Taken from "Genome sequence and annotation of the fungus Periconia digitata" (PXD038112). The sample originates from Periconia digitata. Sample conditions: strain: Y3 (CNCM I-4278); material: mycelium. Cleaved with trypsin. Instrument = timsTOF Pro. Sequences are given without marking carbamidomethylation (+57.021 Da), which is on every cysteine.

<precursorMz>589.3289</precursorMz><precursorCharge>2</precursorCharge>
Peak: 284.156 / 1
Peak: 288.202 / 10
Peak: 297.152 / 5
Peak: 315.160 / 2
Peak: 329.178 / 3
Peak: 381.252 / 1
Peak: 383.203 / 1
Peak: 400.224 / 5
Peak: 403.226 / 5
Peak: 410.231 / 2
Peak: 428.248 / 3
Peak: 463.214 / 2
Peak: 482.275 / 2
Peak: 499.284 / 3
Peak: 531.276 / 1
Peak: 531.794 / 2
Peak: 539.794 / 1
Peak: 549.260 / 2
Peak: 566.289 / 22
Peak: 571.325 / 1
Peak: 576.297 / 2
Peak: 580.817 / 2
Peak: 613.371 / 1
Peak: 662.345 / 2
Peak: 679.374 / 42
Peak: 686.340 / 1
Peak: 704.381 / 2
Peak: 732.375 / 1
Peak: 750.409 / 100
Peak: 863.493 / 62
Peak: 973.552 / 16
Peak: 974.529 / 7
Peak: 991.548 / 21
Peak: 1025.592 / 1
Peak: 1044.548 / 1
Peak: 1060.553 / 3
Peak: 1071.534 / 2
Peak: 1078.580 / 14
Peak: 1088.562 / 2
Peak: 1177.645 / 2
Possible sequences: {"VSQLALYDIR": "firm"}
Modifications: none; Calculated mass: 1176.6503 Da; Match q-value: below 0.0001; Protein match: Malate dehydrogenase (PDIGIT_LOCUS4248, A0A9W4UA77); Residues: 49-58; Species: Periconia digitata
Explained peaks:
| m/z | ion |
|---|---|
| 750.409 | y6 |
| 863.493 | y7 |
| 679.374 | y5 |
| 566.289 | y4 |
| 991.548 | y8 |
| 1078.580 | y9 |
| 288.202 | y2 |
| 974.529 | y8-NH3 |
| 403.226 | y3 |
| 297.152 | b3-H2O |
| 428.248 | b4 |
| 329.178 | SQL internal |
| 499.284 | b5 |
| 463.214 | ALYD internal |
| 315.160 | b3 |
| 580.817 | p-NH3(2+) |
| 1177.645 | p |
| 549.260 | y4-NH3 |
| 662.345 | y5-NH3 |
| 531.276 | y9-NH3(2+) |
| 539.794 | y9(2+) |